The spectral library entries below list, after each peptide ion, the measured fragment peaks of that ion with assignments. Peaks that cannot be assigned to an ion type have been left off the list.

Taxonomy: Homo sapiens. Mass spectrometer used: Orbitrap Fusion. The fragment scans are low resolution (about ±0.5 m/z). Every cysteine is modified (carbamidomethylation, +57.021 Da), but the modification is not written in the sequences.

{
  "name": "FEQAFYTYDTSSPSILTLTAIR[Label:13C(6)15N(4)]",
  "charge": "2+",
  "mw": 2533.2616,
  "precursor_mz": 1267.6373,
  "m_z": [185.10,277.12,405.15,458.20,470.29,476.21,583.40,623.30,684.40,797.47,798.52,1094.64,1095.61,1181.68,1182.76,1369.73,1370.75,1484.74,1485.72,1647.77,1648.79,1748.78,1749.83,1911.84,1912.81],
  "int": [0.376,0.302,0.442,0.224,0.237,0.372,0.216,0.241,0.380,0.369,0.222,1.000,0.677,0.718,0.438,0.781,0.609,0.799,0.682,0.651,0.710,0.753,0.716,0.370,0.452],
  "label": ["y1","b2","b3","b4-H2O","y4","b4","y5","b5","y6","y7","y7 isotope","y10","y10 isotope","y11","y11 isotope","y13","y13 isotope","y14","y14 isotope","y15","y15 isotope","y16","y16 isotope","y17","y17 isotope"]
}
How sure: 0.99

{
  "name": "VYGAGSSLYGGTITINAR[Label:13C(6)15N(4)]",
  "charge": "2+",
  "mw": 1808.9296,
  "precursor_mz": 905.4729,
  "m_z": [185.07,235.09,263.16,320.18,370.19,517.27,584.38,697.45,855.51,912.52,913.50,1075.60,1076.60,1188.67,1189.65,1275.64,1276.66,1362.76,1419.65,1420.65,1547.84,1548.76],
  "int": [0.224,0.325,0.123,0.228,0.196,0.110,0.239,0.107,0.293,0.847,0.365,1.000,0.397,0.260,0.163,0.361,0.212,0.191,0.410,0.235,0.157,0.110],
  "label": ["y1","a2","b2","b3","y3","b6-H2O","y5","y6","y8","y9","y9 isotope","y10","y10 isotope","y11","y11 isotope","y12","y12 isotope","y13","y14","y14 isotope","y16","y16 isotope"]
}
How sure: 0.99

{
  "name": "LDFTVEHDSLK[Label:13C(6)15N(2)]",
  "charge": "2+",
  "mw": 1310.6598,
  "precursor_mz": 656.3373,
  "m_z": [120.04,137.08,155.10,229.08,355.20,470.24,607.35,736.38,835.35,836.37,936.43,937.41,1083.52,1084.49],
  "int": [1.000,0.298,0.298,0.283,0.159,0.164,0.357,0.269,0.351,0.144,0.341,0.173,0.391,0.162],
  "label": ["imm(F)","y1-H2O","y1","b2","y3","y4","y5","y6","y7","y7 isotope","y8","y8 isotope","y9","y9 isotope"]
}
How sure: 0.99

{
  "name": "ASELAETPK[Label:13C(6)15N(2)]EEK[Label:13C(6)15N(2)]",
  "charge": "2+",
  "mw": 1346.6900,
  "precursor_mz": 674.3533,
  "m_z": [131.04,137.09,141.02,155.02,158.99,266.12,270.08,284.12,288.09,401.14,628.27,646.29,647.30,665.46,747.32,748.45,858.39,876.43,877.34,947.41,948.38,1060.52,1061.57],
  "int": [0.121,0.314,0.221,0.178,0.223,0.152,0.927,0.177,0.333,0.153,0.122,0.897,0.215,0.522,0.467,0.184,0.198,0.424,0.188,1.000,0.384,0.367,0.212],
  "label": ["a2","y1-H2O","b2-H2O","y1","b2","y2-H2O","b3-H2O","y2","b3","b4","y5-H2O","y5","y5 isotope","precursor-H2O++","y6","y6 isotope","y7-H2O","y7","y7 isotope","y8","y8 isotope","y9","y9 isotope"]
}
How sure: 0.99